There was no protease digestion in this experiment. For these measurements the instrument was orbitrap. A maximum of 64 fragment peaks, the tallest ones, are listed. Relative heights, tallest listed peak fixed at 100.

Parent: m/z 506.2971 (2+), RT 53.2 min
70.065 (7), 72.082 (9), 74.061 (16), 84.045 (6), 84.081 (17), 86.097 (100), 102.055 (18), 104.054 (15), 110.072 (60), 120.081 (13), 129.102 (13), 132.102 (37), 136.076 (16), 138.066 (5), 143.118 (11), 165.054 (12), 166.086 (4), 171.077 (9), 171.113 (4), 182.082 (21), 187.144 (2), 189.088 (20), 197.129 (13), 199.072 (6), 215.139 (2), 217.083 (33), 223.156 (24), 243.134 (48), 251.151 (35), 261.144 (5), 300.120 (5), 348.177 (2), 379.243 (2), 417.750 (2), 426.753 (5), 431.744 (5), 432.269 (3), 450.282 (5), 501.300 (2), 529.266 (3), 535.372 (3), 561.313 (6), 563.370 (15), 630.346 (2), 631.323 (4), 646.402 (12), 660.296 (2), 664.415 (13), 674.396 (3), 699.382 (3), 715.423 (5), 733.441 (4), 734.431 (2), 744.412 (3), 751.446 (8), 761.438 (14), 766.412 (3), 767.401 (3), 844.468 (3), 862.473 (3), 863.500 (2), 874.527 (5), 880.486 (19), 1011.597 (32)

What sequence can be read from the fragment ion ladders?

A neutral mass of 1010.580 Da follows from the precursor at m/z 506.2971 with charge 2+.

The y ladder begins at 19.018 (water plus a proton) and is read from the C-terminus:
y1 132.102: +113.084 = L/I
y2 261.144: +129.042 = E
y3 348.177: +87.033 = S
y? 761.438: +413.261 = a gap of unknown composition
y? 874.527: +113.089 = L/I
From the last y ion to the whole peptide (MH+): 137.06 = H

Stepping through the b ions from the N-terminus, beginning from a proton (1.007):
b2 251.151: +250.144 = a gap, perhaps H + L/I
b3 379.243: +128.092 = K
b4 450.282: +71.039 = A
b5 563.370: +113.088 = L/I
b6 664.415: +101.045 = T
b7 751.446: +87.031 = S
b8 880.486: +129.040 = E
The gap from the last b ion to the whole peptide (MH+, less water) is 113.09, which corresponds to L/I

The peptide comes out as HLKALTSEL, calculated mass 1010.576 Da. The mass differences alone cannot distinguish L from I.

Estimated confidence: very strong, 99%
Annotation:
- 74.061: imm(T)
- 84.045: imm(E-H2O)
- 84.081: imm(K-NH3)
- 86.097: imm(L/I)
- 102.055: imm(E)
- 110.072: imm(H)
- 132.102: y1
- 171.077: int TS-H2O
- 187.144: int LT-CO
- 189.088: int TS
- 197.129: int LT-H2O
- 199.072: int SE-H2O
- 215.139: int LT
- 217.083: int SE
- 223.156: a2
- 243.134: y2-H2O
- 251.151: b2
- 261.144: y2
- 348.177: y3
- 379.243: b3
- 431.744: b8-H2O 2+
- 432.269: b4-H2O
- 450.282: b4
- 535.372: a5
- 563.370: b5
- 646.402: b6-H2O
- 664.415: b6
- 733.441: b7-H2O
- 734.431: b7-NH3
- 744.412: y7-NH3
- 751.446: b7
- 761.438: y7
- 862.473: b8-H2O
- 874.527: y8
- 880.486: b8